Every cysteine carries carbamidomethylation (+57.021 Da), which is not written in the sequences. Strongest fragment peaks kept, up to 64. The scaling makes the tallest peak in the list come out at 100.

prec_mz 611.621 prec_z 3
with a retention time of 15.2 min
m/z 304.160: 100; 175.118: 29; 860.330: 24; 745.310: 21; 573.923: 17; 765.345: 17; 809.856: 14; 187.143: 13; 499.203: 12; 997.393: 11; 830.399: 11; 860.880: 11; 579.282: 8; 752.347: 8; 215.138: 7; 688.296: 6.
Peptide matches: {"LTDKSYKHN(+0.98)YYDER": "confident"}
Formula: C81H117N21O28 | Theoretical neutral mass: 1831.8377 Da | Measured neutral mass: 1831.841 Da | Order not shown by the fragments: S5-K7, Y10-D12
Fragment assignments: 175.118 is y1+, 187.143 is a2+, 215.138 is b2+, 304.160 is y2+, 499.203 is y7++, 573.923 is y13+++, 688.296 is y10++, 745.310 is y5+, 752.347 is y11++, 765.345 is b12++, 809.856 is y12++, 860.330 is y6+, 997.393 is y7+

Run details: The sample: organism: Homo sapiens; material: dental calculus (archaeological); extract: SP3 protein extraction, trypsin digest. The sample was digested using trypsin. Acquisition was done on Q Exactive.